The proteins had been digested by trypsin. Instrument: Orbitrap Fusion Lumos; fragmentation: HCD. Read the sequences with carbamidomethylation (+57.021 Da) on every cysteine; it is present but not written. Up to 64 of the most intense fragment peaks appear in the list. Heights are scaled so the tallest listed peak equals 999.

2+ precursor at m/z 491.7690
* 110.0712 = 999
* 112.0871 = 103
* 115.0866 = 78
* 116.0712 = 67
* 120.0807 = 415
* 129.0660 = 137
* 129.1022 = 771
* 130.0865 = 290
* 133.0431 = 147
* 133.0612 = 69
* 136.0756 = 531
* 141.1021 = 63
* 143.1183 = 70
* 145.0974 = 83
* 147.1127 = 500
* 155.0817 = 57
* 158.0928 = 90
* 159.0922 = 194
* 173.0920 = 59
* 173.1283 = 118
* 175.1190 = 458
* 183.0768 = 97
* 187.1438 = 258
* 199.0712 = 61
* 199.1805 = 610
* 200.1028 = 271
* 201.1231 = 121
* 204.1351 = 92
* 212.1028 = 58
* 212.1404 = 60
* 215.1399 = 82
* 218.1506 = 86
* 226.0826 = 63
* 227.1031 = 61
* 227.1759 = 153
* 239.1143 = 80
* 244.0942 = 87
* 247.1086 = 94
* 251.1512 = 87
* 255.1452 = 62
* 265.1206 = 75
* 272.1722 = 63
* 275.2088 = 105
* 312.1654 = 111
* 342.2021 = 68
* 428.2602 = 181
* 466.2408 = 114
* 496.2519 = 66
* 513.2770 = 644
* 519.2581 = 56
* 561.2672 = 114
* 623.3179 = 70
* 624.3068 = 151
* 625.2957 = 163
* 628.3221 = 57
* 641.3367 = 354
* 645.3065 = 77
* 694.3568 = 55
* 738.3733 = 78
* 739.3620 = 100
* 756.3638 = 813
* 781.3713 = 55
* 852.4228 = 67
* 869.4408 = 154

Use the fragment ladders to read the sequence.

Neutral precursor mass: 981.523 Da, from m/z 491.7690 at charge 2+.

Take water plus a proton (19.018) as the start and read the y series from the C-terminus:
y1 175.1190: +156.1012 = R
y2 272.1722: +97.0532 = P
y ion 513.2770: +241.1048 = a gap of unknown composition
y ion 641.3367: +128.0597 = Q
y ion 756.3638: +115.0271 = D
y ion 869.4408: +113.0770 = L/I
From the final y ion to the full peptide (MH+): 113.09 = L/I

b series, N-terminal residue first, counted from a proton (1.007):
b2 227.1759: +226.1686 = tentatively L/I + L/I
b3 342.2021: +115.0262 = D

That gives LLDQ[241.1048 Da]PR; these steps do not settle the rest. I and L are not distinguished.

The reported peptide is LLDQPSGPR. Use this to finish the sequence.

PSG accounts for the 241.1048 gap (calc. 241.106).
Whole peptide: calculated 981.524 Da, measured 981.523.

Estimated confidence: 99%
Matched peaks: y1 +R = 175.1190 | y2 +P = 272.1722 | y5 +PSG = 513.2770 | y6 +Q = 641.3367 | y7 +D = 756.3638 | y8 +L = 869.4408 | b2 +LL = 227.1759 | b3 +D = 342.2021 | y1-NH3 = 158.0928 | y2-NH3 = 255.1452 | y3-NH3 = 312.1654 | y4-NH3 2+ = 200.1028 | y5-NH3 = 496.2519 | y6-NH3 = 624.3068 | y8-NH3 = 852.4228 | a2 = 199.1805 | R-NH3 immonium = 112.0871